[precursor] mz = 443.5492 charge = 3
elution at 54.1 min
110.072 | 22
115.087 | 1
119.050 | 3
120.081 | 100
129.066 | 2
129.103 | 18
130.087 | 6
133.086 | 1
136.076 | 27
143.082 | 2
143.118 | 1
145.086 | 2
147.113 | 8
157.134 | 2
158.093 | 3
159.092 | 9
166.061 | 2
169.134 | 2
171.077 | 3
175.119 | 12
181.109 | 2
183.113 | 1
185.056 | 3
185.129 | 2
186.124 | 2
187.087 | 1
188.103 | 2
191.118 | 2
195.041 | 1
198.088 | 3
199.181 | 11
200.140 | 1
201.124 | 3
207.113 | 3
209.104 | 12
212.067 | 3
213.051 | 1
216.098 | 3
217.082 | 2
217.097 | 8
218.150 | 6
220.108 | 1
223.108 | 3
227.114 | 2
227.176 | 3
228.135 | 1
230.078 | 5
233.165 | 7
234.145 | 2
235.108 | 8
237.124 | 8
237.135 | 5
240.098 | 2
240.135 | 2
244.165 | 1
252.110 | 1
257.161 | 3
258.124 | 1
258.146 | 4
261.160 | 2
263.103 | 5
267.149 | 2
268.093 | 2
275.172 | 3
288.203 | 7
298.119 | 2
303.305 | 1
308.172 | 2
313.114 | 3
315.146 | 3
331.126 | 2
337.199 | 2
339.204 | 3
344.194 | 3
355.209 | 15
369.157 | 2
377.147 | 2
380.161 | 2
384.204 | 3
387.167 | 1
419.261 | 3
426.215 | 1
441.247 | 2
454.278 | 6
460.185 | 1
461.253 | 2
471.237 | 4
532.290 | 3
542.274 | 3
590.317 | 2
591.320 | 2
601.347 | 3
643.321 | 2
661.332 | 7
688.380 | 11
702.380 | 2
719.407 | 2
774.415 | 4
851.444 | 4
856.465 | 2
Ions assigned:
110.072 → H immonium
120.081 → F immonium
129.103 → y1-H2O
130.087 → y1-NH3
136.076 → Y immonium
147.113 → y1
181.109 → int HA-CO
188.103 → int NT-CO
198.088 → int NT-H2O
200.140 → y2-H2O
201.124 → y2-NH3
209.104 → int HA
216.098 → int NT
218.150 → y2
230.078 → int DN
235.108 → a2
237.135 → int VH
263.103 → b2
308.172 → int VHA
313.114 → int DNT-H2O
331.126 → int DNT
337.199 → y3-H2O
355.209 → y3
377.147 → b3
384.204 → int FVH
454.278 → y4
460.185 → b4-H2O
471.237 → int SFVH
601.347 → y5
688.380 → y6
851.444 → y7
Assignment: FDNTYSFVHAK (confidence 99%)
Chemical formula: C62H85N15O18 | Intensity explained: 60% | Bond coverage: 9 of 10 | Protein's organism: Mus musculus | Measured neutral mass: 1327.626 Da | Order taken from the database: F1-D2

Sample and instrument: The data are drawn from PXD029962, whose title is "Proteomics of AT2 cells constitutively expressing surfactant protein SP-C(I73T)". Sample origin: Mus musculus. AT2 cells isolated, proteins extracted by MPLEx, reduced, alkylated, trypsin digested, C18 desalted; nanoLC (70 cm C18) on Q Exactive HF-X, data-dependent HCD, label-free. The proteins underwent trypsin digestion. Fragmentation used: HCD.